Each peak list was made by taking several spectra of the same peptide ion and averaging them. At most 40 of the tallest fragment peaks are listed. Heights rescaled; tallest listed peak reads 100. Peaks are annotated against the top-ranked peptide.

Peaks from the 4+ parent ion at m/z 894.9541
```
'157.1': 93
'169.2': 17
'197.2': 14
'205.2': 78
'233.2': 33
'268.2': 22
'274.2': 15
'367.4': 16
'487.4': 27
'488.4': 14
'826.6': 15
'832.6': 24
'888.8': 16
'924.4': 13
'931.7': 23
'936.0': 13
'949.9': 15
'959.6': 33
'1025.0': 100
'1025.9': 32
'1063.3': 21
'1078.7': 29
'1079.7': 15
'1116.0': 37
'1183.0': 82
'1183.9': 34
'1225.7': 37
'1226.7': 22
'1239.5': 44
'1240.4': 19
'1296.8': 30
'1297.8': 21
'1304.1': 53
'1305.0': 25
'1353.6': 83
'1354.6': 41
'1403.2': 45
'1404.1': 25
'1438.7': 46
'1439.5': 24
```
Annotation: 487.4 = y4 | 832.6 = y7 +TED | 931.7 = y8 +V | 1078.7 = y9 +F | 1225.7 = y10 +F | 1296.8 = y11 +A | 1183.0 = y20 2+ | 1239.5 = y21 2+ +L | 826.6 = y21 3+ | 1304.1 = y22 2+ +E | 1353.6 = y23 2+ +V | 1403.2 = y24 2+ +V | 936.0 = y24 3+ | 1438.7 = y25 2+ +A | 959.6 = y25 3+ | 1025.0 = y27 3+ +PV | 1063.3 = y28 3+ +D | 1116.0 = y30 3+ +SA | 233.2 = b2 +TM | 157.1 = y1-H2O | 205.2 = a2 | 949.9 = y16 2+ or b26 3+ | 1079.7 = y9 iso1 | 1226.7 = y10 iso1 | 1297.8 = y11 iso1
What it could be:
1. TMSADPVAVVELPNRVPYGFHAFFVTEDQLAR | secure
Calculated mass: 3575.7871 Da | Share of listed intensity explained: 76% | Cleavages seen: 15 of 31 | Order taken from the database: T1-M2, S3-A4, P6-V7, P13-H21, T26-D28, Q29-R32

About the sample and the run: The specimen is from Zea mays. Ion dissociation was performed by HCD. Low-resolution MS/MS; allow 0.5 m/z on fragment masses.